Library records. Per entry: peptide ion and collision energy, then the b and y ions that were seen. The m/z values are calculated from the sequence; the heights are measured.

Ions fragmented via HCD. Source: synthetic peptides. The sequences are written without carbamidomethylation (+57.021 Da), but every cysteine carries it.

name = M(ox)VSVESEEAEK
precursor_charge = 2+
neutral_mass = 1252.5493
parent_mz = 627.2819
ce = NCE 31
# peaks
147.1128; 90 = y1
247.1111; 340 = b2
276.1554; 50 = y2
334.1431; 130 = b3
347.1925; 90 = y3
476.2351; 70 = y4
605.2777; 40 = y5
692.3098; 230 = y6
821.3523; 360 = y7
920.4207; 250 = y8
1007.4528; 999 = y9
1106.5211; 60 = y10

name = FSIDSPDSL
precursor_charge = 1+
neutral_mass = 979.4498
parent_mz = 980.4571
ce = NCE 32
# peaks
132.1019; 20 = y1
219.1339; 80 = y2
235.1077; 170 = b2
334.1609; 50 = y3
348.1918; 10 = b3
431.2137; 999 = y4
463.2187; 90 = b4
518.2457; 250 = y5
550.2507; 80 = b5
633.2726; 10 = y6
647.3035; 20 = b6
746.3567; 20 = y7
762.3304; 30 = b7
849.3625; 20 = b8

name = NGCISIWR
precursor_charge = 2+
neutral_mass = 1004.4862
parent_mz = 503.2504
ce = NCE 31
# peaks
172.0717; 180 = b2
175.1190; 140 = y1
332.1023; 330 = b3
361.1983; 210 = y2
417.7182; 30 = y6^2
445.1864; 10 = b4
474.2823; 140 = y3
561.3143; 999 = y4
674.3984; 699 = y5
834.4291; 250 = y6
891.4506; 150 = y7

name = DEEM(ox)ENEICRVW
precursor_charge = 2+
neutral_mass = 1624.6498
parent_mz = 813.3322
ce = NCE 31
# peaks
205.0972; 440 = y1
245.0768; 749 = b2
304.1656; 220 = y2
374.1194; 579 = b3
460.2667; 639 = y3
521.1548; 280 = b4
620.2973; 999 = y4
650.1974; 120 = b5
661.7530; 60 = b10^2
733.3814; 519 = y5
862.4240; 280 = y6
893.2829; 130 = b7
976.4669; 330 = y7
1006.3670; 30 = b8
1105.5095; 190 = y8
1252.5449; 30 = y9
1322.4988; 30 = b10

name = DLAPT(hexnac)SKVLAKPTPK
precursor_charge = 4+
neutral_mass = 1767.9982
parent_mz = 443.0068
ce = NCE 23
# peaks
147.1128; 10 = y1
229.1183; 999 = b2
244.1656; 70 = y2
300.1554; 260 = b3
442.2660; 60 = y4
443.2538; 130 = b11^3
490.6240; 140 = y12^3
514.3030; 140 = y13^3
534.8424; 60 = y10^2
641.3981; 70 = y6
754.4822; 50 = y7
853.5505; 40 = y8

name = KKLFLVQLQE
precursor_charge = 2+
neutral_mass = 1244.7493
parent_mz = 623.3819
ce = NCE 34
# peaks
148.0604; 964 = y1
257.1972; 421 = b2
276.1190; 999 = y2
365.2547; 123 = b6^2
370.2813; 421 = b3
389.2031; 351 = y3
429.2840; 368 = b7^2
485.8260; 280 = b8^2
517.2617; 175 = y4
517.3497; 403 = b4
549.8553; 193 = b9^2
559.3344; 53 = y9^2
616.3301; 53 = y5
630.4337; 666 = b5
729.5021; 894 = b6
857.5607; 824 = b7
970.6448; 561 = b8

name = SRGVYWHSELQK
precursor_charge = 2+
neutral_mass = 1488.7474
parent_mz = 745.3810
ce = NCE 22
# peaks
147.1128; 93 = y1
275.1714; 209 = y2
388.2554; 221 = y3
400.2303; 70 = b4
517.2980; 93 = y4
551.7569; 116 = b9^2
563.2936; 81 = b5
604.3301; 244 = y5
608.2989; 232 = b10^2
672.3282; 999 = b11^2
741.3890; 186 = y6
749.3729; 209 = b6
886.4318; 197 = b7
927.4683; 93 = y7
973.4639; 70 = b8
1102.5065; 209 = b9
1215.5906; 244 = b10

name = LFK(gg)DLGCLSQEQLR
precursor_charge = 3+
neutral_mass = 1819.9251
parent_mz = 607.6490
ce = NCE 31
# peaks
175.1190; 170 = y1
261.1598; 230 = b2
288.2030; 90 = y2
416.2616; 130 = y3
503.2976; 130 = b3
545.3042; 450 = y4
673.3628; 410 = y5
731.4086; 150 = b5
760.3948; 999 = y6
780.8936; 220 = y12^2
788.4301; 140 = b6
873.4789; 320 = y7
948.4608; 200 = b7
1033.5095; 60 = y8
1090.5310; 90 = y9

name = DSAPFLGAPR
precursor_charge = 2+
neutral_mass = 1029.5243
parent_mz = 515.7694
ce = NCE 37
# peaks
175.1190; 70 = y1
203.0663; 140 = b2
272.1717; 130 = y2
274.1034; 20 = b3
343.2088; 60 = y3
371.1561; 20 = b4
379.2214; 220 = y7^2
400.2303; 799 = y4
513.3143; 959 = y5
660.3828; 659 = y6
757.4355; 999 = y7
828.4727; 70 = y8